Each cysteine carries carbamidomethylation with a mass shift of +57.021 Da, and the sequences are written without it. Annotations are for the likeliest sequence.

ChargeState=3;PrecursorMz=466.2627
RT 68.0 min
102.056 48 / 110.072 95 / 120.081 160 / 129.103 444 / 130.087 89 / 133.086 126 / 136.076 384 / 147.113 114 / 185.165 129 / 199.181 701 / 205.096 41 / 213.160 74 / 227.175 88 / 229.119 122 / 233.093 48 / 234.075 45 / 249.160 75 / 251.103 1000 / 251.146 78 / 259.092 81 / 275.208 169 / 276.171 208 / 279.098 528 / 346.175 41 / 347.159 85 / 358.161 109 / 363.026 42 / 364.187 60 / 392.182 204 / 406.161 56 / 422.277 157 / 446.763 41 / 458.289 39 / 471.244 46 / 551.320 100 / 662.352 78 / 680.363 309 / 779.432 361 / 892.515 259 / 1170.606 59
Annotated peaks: y1 +K 147.113 | y2 +K 275.208 | y3 +F 422.277 | y4 +E 551.320 | y5 +E 680.363 | y6 +V 779.432 | y7 +L 892.515 | y7++ 446.763 | y9 +N[Deamidated]Y 1170.606 | b2 +LI 227.175 | y1-H2O 129.103 | y1-NH3 130.087 | y5-H2O 662.352 | a2 199.181 | internal LV-CO 185.165 | internal LV 213.160 | internal IN[Deamidated] 229.119 | internal N[Deamidated]Y-CO 251.103 | internal EE 259.092 | internal FK 276.171 | internal N[Deamidated]Y 279.098 | internal VEE 358.161 | internal IN[Deamidated]Y 392.182 | internal EEF 406.161 | internal LVEE 471.244 | immonium E 102.056 | immonium F 120.081 | immonium Y 136.076
Candidate sequences:
* LIN[Deamidated]YLVEEFKK	high
Chemical formula: C67H105N13O19; Mass error: +0.9 ppm; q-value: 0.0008; Neutral mass: 1395.766 Da

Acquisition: Protein cleavage by trypsin. Spectra were acquired by HCD fragmentation; the instrument was Q Exactive HF.